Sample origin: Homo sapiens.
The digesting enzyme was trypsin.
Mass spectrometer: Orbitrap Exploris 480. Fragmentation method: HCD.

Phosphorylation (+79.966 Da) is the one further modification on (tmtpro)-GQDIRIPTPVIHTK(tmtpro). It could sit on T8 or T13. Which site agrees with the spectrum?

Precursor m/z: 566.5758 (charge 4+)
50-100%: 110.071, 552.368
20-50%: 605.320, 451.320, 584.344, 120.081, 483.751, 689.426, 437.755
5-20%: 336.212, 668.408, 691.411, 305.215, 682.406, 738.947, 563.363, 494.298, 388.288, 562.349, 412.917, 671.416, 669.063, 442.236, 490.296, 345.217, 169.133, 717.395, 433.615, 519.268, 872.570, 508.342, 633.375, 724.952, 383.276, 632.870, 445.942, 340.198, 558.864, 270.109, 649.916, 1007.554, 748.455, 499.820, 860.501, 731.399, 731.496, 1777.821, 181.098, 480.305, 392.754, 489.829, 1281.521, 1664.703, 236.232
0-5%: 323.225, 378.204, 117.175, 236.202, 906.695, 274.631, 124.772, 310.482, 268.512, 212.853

The ions y(3)^2 at 345.217, y(2) at 552.368 and y(3) at 689.426 fit T8 and not T13. site: T8 | peptide: (tmtpro)-GQDIRIPT(ph)PVIHTK(tmtpro).

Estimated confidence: high, 99%
Interpreted peaks: imm(H) at 110.071; y(2) at 552.368; b(3) at 605.320; y(1) at 451.320; b(8)-H3PO4^2 at 584.344; y(3) at 689.426; b(5)^2 at 437.755; y(3)-H2O^2 at 336.212; cleaved tag at 305.215; b(10)-H3PO4^2 at 682.406; b(11)-H3PO4^2 at 738.947; b(6)^2 at 494.298; y(3)-H2O at 671.416; b(2) at 490.296; y(3)^2 at 345.217; b(9)-H3PO4^2 iso1 at 633.375; internal IRI at 383.276; b(9)-H3PO4^2 at 632.870; y(6)^2 at 499.820; b(10)^2 at 731.399; y(4)-H2O^2 at 392.754